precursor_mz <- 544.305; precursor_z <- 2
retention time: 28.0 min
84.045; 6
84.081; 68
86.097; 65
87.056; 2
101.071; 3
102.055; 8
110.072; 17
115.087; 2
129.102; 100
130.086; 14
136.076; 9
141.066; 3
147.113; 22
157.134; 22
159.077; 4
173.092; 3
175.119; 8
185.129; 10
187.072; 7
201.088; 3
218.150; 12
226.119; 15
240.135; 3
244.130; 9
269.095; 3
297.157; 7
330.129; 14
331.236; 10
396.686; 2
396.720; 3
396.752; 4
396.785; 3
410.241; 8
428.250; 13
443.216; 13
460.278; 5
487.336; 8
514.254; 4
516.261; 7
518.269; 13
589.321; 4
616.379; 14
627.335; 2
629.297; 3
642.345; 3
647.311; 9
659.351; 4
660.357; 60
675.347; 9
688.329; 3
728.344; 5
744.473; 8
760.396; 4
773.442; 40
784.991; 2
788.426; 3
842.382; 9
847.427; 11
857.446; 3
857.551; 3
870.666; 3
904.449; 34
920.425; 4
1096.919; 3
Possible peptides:
* ADKIAEELAK [very high]
Mods: none; Elemental formula: C47H82N12O17; Calculated mass: 1086.5921 Da; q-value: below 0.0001; Measured neutral mass: 1086.595 Da; Order not fixed by the main ion series: A1-D2
Peak identities:
imm(E-H2O)	84.05
imm(K-NH3)	84.08
imm(L/I)	86.10
imm(E)	102.06
y1-H2O	129.10
y1-NH3	130.09
y1	147.11
a2	159.08
b2	187.07
y2	218.15
b3-H2O	297.16
internal AEE	330.13
y3	331.24
b4-H2O	410.24
b4	428.25
internal IAEE	443.22
y4	460.28
y5	589.32
y6-H2O	642.35
y6	660.36
y7	773.44
Likely co-fragmented peptide: ALGSLESQQR [z=2] - y1 175.12, b2 185.13, y4 518.27, y5 647.31, y6 760.40, y7 847.43, y8 904.45

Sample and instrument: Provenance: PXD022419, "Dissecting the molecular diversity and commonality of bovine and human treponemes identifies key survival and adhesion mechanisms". Enzyme: trypsin. Measured on Q Exactive.